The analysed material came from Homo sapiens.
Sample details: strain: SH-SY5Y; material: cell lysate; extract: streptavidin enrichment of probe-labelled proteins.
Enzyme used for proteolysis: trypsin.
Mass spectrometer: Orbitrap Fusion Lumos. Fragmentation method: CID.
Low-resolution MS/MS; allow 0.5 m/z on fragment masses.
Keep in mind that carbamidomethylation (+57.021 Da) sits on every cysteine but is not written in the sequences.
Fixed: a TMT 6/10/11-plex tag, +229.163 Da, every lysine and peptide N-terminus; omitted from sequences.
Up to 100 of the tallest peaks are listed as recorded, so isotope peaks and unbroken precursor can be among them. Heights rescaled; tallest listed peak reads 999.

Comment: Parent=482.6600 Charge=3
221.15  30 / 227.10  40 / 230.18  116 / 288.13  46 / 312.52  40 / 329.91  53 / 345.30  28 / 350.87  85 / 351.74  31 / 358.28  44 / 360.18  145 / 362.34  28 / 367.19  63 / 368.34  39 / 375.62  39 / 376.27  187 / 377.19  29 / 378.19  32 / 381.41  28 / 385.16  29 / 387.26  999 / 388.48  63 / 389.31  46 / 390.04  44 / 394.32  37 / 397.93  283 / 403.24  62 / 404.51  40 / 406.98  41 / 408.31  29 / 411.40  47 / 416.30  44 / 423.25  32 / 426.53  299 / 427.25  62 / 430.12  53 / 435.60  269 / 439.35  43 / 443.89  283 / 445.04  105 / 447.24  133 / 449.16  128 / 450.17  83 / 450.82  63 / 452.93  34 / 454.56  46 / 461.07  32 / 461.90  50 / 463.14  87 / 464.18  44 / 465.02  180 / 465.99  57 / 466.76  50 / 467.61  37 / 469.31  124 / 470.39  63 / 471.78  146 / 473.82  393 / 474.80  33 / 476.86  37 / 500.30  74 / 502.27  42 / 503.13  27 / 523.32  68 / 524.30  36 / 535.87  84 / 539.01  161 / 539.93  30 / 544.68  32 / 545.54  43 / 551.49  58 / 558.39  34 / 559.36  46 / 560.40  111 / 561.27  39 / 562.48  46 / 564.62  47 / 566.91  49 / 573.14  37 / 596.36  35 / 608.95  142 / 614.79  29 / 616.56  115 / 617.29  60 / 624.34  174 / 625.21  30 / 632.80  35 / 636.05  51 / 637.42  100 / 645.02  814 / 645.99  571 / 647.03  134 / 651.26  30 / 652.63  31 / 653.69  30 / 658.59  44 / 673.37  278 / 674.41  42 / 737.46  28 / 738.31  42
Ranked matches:
- AKDILAK (confidence 0.98)
Precursor mass error: -0.3 ppm
Intensity explained: 22%
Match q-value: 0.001
Species: Homo sapiens
Observed mass: 1444.958 Da
Stretches of unproven order: A1-D3
Peak labels: 376.27 -> y(1), 377.19 -> y(1)+i, 387.26 -> b(3)^2, 443.89 -> b(4)^2, 447.24 -> y(2), 535.87 -> b(6)^2, 560.40 -> y(3), 561.27 -> y(3)+i, 673.37 -> y(4), 674.41 -> y(4)+i